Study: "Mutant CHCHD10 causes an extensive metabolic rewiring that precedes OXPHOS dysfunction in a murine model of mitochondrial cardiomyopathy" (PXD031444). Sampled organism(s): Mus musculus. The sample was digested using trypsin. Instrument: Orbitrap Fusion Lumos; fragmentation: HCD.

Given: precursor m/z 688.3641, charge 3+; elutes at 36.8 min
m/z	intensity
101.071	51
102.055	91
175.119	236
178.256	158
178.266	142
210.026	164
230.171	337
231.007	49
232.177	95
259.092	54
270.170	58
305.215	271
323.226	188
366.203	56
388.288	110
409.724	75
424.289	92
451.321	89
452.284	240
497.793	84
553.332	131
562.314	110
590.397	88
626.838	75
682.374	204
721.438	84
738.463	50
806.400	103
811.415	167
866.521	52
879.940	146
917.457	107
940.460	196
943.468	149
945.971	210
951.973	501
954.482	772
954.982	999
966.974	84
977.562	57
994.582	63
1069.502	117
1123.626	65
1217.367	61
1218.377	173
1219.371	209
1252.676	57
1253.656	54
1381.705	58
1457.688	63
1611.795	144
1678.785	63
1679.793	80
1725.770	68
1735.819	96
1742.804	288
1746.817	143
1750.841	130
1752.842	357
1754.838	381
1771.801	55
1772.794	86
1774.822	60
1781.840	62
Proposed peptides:
- (+304.21)-FTEEEEQQMK(+304.21)R - 99%
Molecular formula: C76[13C]14H145N19[15N]4O29S | Calculated monoisotopic mass: 2062.0650 Da | Share of listed intensity explained: 29% | Backbone bonds with an ion: 9 of 10 | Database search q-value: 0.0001 | Protein's organism: Mus musculus | Residues whose order the peaks leave open: M9-K10
Peak assignments:
101.071	imm. Q
102.055	imm. E
175.119	y1
305.215	tag ion
424.289	a1
452.284	b1
497.793	y5++
553.332	b2
562.314	y6++
590.397	y2-NH3
626.838	y7++
682.374	b3
721.438	y3-NH3
738.463	y3
806.400	y10++
811.415	b4
866.521	y4
940.460	b5
977.562	y5-NH3
994.582	y5
1069.502	b6
1123.626	y6
1252.676	y7
1381.705	y8
1611.795	y10